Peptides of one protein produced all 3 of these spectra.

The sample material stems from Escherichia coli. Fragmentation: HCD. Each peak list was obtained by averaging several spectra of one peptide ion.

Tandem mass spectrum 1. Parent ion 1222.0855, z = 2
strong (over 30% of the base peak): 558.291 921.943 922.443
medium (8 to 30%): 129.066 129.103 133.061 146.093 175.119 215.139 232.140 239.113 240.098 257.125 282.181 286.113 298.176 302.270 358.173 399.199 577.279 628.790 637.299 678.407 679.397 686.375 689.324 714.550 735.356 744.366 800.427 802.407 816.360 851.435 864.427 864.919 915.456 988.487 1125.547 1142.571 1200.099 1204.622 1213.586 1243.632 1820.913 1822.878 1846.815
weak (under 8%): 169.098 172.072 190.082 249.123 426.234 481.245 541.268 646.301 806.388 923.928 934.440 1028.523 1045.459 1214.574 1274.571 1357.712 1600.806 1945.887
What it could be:
1. NGNLVVGDSEGYLHWINVEDGR [99%]
Annotated peaks: b2 at 172.072 | y1 at 175.119 | y2 at 232.140 | b3 at 286.113 | b4 at 399.199 | b5-NH3 at 481.245 | y6 at 689.324 | y7 at 802.407 | y16²⁺ at 923.928 | y8 at 988.487 | y9 at 1125.547 | prec-NH3²⁺ at 1213.586 | y16 at 1846.815 | y17 at 1945.887

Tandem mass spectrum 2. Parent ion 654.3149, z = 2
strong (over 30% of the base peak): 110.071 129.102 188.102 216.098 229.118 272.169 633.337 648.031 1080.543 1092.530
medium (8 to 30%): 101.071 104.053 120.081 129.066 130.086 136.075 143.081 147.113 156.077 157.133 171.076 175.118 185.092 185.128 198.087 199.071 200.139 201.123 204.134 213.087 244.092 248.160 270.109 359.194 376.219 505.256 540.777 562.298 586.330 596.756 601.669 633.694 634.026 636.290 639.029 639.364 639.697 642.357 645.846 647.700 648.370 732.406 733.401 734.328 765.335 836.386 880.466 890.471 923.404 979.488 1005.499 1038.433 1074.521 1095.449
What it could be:
1. NTSDGTVAWQTK [99%]
Annotated peaks: immonium Q at 101.071 | y1-H2O at 129.102 | y1-NH3 at 130.086 | y1 at 147.113 | a2 at 188.102 | b2-H2O at 198.087 | b2-NH3 at 199.071 | b2 at 216.098 | y2 at 248.160 | y3-NH3 at 359.194 | y3 at 376.219 | y4 at 562.298 | y5 at 633.337 | y6 at 732.406 | y8 at 890.471 | y9 at 1005.499 | y10-H2O at 1074.521 | y10 at 1092.530

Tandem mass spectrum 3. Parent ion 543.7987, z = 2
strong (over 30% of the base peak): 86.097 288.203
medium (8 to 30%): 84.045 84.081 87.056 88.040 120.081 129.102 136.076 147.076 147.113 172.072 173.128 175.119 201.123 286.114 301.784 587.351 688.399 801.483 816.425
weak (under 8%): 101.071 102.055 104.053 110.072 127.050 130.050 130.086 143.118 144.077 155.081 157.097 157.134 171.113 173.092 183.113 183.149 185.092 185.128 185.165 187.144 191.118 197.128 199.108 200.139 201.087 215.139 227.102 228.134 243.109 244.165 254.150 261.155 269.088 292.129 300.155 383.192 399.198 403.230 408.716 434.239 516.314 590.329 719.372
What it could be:
1. NGNLTALDLR [99%]
Annotated peaks: immonium L/I at 86.097 | a1 at 87.056 | immonium D at 88.040 | a2 at 144.077 | internal-TA-H2O at 155.081 | internal-AL-CO at 157.134 | b2 at 172.072 | internal-TA at 173.092 | y1 at 175.119 | internal-AL at 185.128 | internal-LT-CO at 187.144 | internal-LT-H2O at 197.128 | internal-NL-CO at 200.139 | internal-LT at 215.139 | internal-NL at 228.134 | b3-NH3 at 269.088 | b3 at 286.114 | y2 at 288.203 | internal-ALD at 300.155 | b4 at 399.198 | y3 at 403.230 | y4 at 516.314 | y5 at 587.351 | y6 at 688.399 | y7 at 801.483

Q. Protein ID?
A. Outer membrane protein assembly factor BamB (bamB, P77774).

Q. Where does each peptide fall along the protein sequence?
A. NTSDGTVAWQTK (135-146), NGNLTALDLR (264-273), NGNLVVGDSEGYLHWINVEDGR (334-355).

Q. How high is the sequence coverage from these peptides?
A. 44 of the 392 residues, or 11%.